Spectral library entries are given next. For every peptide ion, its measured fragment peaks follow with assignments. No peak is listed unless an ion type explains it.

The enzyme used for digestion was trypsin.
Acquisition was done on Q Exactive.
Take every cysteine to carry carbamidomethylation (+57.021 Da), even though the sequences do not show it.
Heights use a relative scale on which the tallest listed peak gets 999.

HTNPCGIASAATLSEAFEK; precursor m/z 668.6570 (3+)
924.461: I = 138 "y8"
780.343: I = 196 "b7"
710.335: I = 271 "y6"
610.240: I = 71 "b5"
494.262: I = 158 "y4"
353.157: I = 173 "b3"
334.134: I = 64 "b6^2"
276.155: I = 76 "y2"
258.146: I = 101 "y2-18"
147.113: I = 712 "y1"
130.087: I = 436 "y1-17"
129.103: I = 999 "y1-18"
120.081: I = 367 "imm F"
111.056: I = 120 "b2-18^2"
110.072: I = 150 "imm H"
Confidence: 99%

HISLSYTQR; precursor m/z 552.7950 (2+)
967.518: I = 244 "y8"
854.435: I = 951 "y7"
654.321: I = 55 "y5"
387.199: I = 65 "y3-17"
286.151: I = 42 "y2-17"
251.151: I = 282 "b2"
223.156: I = 902 "a2"
175.119: I = 148 "y1"
136.076: I = 57 "imm Y"
110.072: I = 999 "imm H"
Confidence: 99%

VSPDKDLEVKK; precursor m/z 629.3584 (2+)
1158.640: I = 241 "y10"
1071.612: I = 835 "y9"
731.425: I = 85 "y6"
698.333: I = 149 "int. PDKDLE"
472.241: I = 135 "int. DKDL"
341.182: I = 131 "int. PDK"
275.209: I = 74 "y2"
187.108: I = 86 "b2"
159.113: I = 324 "a2"
147.113: I = 552 "y1"
130.087: I = 157 "y1-17"
129.103: I = 999 "y1-18"
Confidence: 99%